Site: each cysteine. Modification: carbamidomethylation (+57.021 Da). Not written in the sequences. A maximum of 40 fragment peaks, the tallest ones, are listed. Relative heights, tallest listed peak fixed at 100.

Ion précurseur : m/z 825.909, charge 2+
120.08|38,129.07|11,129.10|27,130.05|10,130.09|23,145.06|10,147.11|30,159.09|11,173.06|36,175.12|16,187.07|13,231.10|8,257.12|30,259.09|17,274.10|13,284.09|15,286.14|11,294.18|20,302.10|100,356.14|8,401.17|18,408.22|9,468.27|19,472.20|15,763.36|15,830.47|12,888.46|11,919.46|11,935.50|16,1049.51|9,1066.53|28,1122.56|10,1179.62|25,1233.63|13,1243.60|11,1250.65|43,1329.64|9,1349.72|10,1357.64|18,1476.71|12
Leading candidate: DGEVALFRPEENFK (firm)
Mods: none
Elemental formula: C74H111N19O24
Theoretical neutral mass: 1649.8049 Da
Matched intensity: 81%
Matched peaks: y1 at 147.11, y2 at 294.18, y3 at 408.22, y6 at 763.36, y7 at 919.46, y8 at 1066.53, y9 at 1179.62, y10 at 1250.65, y11 at 1349.72, b2 at 173.06, b3 at 302.10, b4 at 401.17, b5 at 472.20, b8 at 888.46, b11 at 1243.60, b12 at 1357.64, y1-18 at 129.10, y1-17 at 130.09, y8-17 at 1049.51, y10-17 at 1233.63, b3-18 at 284.09, a2 at 145.06, a3 at 274.10, a12 at 1329.64, GE internal at 187.07, EE-28 internal at 231.10, EE internal at 259.09, GEV internal at 286.14, PEE internal at 356.14, F immonium at 120.08

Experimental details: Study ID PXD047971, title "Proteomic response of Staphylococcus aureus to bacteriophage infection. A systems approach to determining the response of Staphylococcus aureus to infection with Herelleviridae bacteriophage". Taxonomy: Staphylococcus aureus. Sample details: strain: SA191REV (sequence type 239); material: cells; medium: LB. The sample was digested using trypsin. Acquisition instrument: Q Exactive HF.